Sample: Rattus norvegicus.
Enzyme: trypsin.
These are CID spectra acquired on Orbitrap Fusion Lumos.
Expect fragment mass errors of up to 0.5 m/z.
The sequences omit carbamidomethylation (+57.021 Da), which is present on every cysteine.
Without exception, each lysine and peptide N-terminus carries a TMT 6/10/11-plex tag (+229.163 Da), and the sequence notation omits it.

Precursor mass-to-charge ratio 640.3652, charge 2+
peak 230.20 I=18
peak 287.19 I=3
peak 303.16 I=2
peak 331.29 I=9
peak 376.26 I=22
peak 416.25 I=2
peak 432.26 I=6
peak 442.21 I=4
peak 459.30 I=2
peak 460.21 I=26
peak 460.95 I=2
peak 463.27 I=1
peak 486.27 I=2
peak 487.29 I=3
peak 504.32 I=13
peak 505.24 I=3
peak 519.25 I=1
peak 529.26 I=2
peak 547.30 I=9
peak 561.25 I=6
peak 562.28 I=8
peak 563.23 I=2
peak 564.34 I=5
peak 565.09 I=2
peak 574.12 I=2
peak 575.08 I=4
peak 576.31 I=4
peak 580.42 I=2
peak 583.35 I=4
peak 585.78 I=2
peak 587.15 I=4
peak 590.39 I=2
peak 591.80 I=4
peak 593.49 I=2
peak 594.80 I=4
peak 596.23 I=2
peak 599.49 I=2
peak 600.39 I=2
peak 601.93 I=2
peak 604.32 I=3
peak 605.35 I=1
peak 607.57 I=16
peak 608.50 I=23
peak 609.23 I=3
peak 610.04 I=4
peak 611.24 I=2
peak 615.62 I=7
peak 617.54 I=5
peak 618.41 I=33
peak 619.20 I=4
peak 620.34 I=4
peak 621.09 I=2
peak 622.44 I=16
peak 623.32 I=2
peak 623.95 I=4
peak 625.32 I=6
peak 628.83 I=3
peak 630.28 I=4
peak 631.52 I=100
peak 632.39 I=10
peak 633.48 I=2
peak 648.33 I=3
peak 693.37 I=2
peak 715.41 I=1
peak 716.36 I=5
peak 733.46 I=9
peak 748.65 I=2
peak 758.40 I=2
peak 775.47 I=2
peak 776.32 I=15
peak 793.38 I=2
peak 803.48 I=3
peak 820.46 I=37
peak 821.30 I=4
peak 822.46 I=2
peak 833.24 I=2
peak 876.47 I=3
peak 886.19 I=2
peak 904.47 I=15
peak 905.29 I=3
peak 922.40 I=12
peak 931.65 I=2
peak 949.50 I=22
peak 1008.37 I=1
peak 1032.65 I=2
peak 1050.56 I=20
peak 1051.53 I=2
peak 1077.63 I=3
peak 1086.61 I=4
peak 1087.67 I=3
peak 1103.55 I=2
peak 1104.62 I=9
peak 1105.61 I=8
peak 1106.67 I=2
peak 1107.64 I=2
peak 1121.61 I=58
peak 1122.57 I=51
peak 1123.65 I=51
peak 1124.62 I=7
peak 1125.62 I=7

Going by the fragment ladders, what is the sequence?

At charge 2+, a precursor m/z of 640.3652 gives a neutral mass of 1278.716 Da.

y ions in order from the C-terminus, measured from water plus a proton (19.018):
y1 376.26: +357.24 = K(+229.16)
y2 504.32: +128.06 = Q
y3 632.39: +128.07 = Q
y4 733.46: +101.07 = T
y5 820.46: +87.00 = S
y6 949.50: +129.04 = E
Last y -> MH+ (whole peptide): 330.22 = T with the terminal +229.16

Take a proton (1.007) as the start and read the b series from the N-terminus:
b1 331.29: +330.28 = T with the terminal +229.16
b2 460.21: +128.92 = E
b3 547.30: +87.09 = S
b4 648.33: +101.03 = T
b5 776.32: +127.99 = Q
b6 904.47: +128.15 = Q
What is left from the last b ion to MH+ less water: 357.24 = K(+229.16)

Matched to TESTQQK, 1278.719 Da calc.

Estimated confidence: 99%
Marked peaks:
- a1, 303.16
- b1, 331.29
- y1, 376.26
- a2, 432.26
- b2-H2O, 442.21
- b2, 460.21
- y2-NH3, 487.29
- y2, 504.32
- y2+i, 505.24
- b3, 547.30
- b4-H2O, 630.28
- precursor-H2O^2, 631.52
- y3, 632.39
- y3+i, 633.48
- b4, 648.33
- y4-NH3, 716.36
- y4, 733.46
- b5-H2O, 758.40
- b5, 776.32
- y5-NH3, 803.48
- y5, 820.46
- y5+i, 821.30
- a6, 876.47
- b6, 904.47
- b6+i, 905.29
- y6, 949.50